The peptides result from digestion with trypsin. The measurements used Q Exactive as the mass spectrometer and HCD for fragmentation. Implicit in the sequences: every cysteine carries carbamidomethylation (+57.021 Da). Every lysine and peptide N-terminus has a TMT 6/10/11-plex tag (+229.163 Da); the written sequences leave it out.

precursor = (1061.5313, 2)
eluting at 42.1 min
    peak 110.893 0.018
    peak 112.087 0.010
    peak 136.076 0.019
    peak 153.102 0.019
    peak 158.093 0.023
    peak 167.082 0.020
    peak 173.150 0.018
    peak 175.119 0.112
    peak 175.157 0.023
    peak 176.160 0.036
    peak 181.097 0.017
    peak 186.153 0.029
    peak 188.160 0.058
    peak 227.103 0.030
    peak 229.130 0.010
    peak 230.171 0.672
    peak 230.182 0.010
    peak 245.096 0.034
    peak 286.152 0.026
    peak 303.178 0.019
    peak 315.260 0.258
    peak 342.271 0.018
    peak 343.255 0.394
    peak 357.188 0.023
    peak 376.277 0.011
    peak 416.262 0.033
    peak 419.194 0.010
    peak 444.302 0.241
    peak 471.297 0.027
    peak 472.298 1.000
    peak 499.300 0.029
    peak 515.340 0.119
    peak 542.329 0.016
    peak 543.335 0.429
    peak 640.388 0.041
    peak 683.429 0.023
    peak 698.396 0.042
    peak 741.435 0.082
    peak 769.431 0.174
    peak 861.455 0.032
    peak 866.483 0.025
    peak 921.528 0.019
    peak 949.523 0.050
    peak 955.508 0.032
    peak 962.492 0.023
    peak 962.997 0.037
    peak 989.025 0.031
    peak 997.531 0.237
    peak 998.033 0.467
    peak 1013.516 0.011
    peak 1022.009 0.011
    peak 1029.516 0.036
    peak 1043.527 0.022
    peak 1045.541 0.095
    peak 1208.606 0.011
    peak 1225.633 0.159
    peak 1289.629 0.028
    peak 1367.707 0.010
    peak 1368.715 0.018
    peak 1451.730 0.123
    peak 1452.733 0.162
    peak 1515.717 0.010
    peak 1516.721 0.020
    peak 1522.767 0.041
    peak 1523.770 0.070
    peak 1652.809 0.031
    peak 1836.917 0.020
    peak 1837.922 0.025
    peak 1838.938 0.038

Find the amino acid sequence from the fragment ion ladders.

The 2+ precursor at m/z 1061.5313 corresponds to a neutral mass of 2121.048 Da.

y-ion series, C-terminus onward, starting at 19.018 (water plus a proton):
y1 175.119: +156.101 = R
y2 303.178: +128.059 = Q
y3 416.262: +113.084 = L/I
Final y -> MH+: 1705.79 = residues left unassigned

Starting from a proton (1.007), the b series reads from the N-terminus:
b1 343.255: +342.248 = L/I with the terminal +229.16
b2 472.298: +129.043 = E
b3 543.335: +71.037 = A
b4 640.388: +97.053 = P
b5 769.431: +129.043 = E
b6 866.483: +97.052 = P
b7 1013.516: +147.033 = M(+15.99)

The complement of y 416.262 lies 693.28 from b 1013.516: residues left unassigned

So far the sequence reads LEAPEPM[+15.9949][693.28]LQR, with masses in place of the unread parts. Any L could be I.

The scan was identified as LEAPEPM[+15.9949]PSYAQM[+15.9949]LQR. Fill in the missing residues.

693.28: PSYAQM[+15.9949], 693.279 by calculation
The whole peptide comes to 2121.044 Da, against 2121.048 measured.

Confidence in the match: 0.99
Explained peaks:
112.087 imm. R-17
136.076 imm. Y
158.093 y1-17
175.119 y1
227.103 internal PE
230.171 intact tag
245.096 internal PM[+15.9949]
286.152 y2-17
303.178 y2
315.260 a1
343.255 b1
416.262 y3
419.194 internal PSYA
444.302 a2
472.298 b2
499.300 y4-64
515.340 a3
543.335 b3
640.388 b4
698.396 y6-64
741.435 a5
769.431 b5
861.455 y7-64
866.483 b6
949.523 b7-64
1013.516 b7
1045.541 y9-64
1289.629 y11-64
1367.707 b11-64